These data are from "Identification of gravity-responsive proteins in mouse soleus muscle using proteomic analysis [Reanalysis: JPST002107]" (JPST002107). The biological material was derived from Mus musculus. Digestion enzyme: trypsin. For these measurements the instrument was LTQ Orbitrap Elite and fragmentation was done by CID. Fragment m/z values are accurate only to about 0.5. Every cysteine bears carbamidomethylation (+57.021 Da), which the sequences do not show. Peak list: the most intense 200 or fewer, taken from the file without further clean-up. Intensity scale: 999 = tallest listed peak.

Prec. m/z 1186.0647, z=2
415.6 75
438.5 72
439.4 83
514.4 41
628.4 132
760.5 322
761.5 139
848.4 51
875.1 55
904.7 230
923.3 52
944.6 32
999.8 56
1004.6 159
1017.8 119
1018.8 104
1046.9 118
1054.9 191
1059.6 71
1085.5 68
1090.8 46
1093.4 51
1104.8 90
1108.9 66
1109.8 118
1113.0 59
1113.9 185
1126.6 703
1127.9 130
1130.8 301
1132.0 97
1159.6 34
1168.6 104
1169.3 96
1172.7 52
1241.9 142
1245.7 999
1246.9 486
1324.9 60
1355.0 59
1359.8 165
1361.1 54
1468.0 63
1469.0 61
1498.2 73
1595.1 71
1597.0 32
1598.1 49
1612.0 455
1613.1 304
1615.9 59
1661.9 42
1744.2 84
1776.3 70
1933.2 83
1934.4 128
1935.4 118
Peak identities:
- y6+, 760.5
- y9+, 1126.6
- y10+, 1241.9
- y11+, 1355.0
- y12+, 1468.0
- y13+, 1597.0
- y14+, 1744.2
- y18++, 1093.4
- b6+, 628.4
- b8+, 904.7
- b9+, 1017.8
- b10+, 1130.8
- b11+, 1245.7
- b12+, 1359.8
- b14+, 1612.0
- y9-NH3+, 1109.8
- y6+ isotope, 761.5
- b10+ isotope, 1132.0
- b11+ isotope, 1246.9
- b14+ isotope, 1613.1
Hits:
1. GEAVRDFEIIDNHDYSYTVK | 99%
PTMs: none | Molecular formula: C105H155N27O36 | Calculated monoisotopic mass: 2370.1128 Da | Explained intensity: 63% | Bond coverage: 9 of 19 | Protein: Filamin-C (Flnc, Q8VHX6) | Protein positions: 913-932 | Protein's organism: Mus musculus | Stretches of unproven order: G1-E2, A3-D6, H13-D14, Y15-K20